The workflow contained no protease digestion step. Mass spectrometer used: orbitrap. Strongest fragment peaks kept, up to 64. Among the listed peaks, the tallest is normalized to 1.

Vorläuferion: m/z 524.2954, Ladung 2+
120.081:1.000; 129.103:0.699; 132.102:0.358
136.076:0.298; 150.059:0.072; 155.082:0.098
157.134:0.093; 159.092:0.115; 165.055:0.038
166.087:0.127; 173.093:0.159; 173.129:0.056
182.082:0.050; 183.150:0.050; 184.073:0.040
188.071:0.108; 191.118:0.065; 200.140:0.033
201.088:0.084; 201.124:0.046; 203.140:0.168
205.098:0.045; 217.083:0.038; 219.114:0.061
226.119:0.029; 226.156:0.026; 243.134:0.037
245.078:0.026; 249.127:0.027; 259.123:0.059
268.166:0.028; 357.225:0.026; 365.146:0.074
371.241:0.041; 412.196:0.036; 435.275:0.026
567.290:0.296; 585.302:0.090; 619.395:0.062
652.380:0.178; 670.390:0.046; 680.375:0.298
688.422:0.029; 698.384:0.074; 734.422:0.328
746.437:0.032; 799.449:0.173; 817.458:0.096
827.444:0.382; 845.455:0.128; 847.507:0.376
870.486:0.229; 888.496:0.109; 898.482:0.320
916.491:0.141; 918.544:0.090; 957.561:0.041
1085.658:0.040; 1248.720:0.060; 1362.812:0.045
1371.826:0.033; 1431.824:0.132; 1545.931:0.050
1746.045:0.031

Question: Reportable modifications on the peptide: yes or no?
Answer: The answer is no.

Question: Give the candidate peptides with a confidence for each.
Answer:
  EAIDRIFAI | very high

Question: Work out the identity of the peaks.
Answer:
132.102 → y1+
203.140 → y2+
619.395 → y5+
734.422 → y6+
847.507 → y7+
918.544 → y8+
201.088 → b2+
585.302 → b5+
698.384 → b6+
845.455 → b7+
916.491 → b8+
567.290 → b5-H2O+
680.375 → b6-H2O+
827.444 → b7-H2O+
898.482 → b8-H2O+
173.093 → a2+
670.390 → a6+
817.458 → a7+
888.496 → a8+
191.118 → internal-FA-CO
219.114 → internal-FA
120.081 → F immonium

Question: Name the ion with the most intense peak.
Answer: The ion at m/z 120.081 is F immonium, corresponding to the immonium ion of phenylalanine.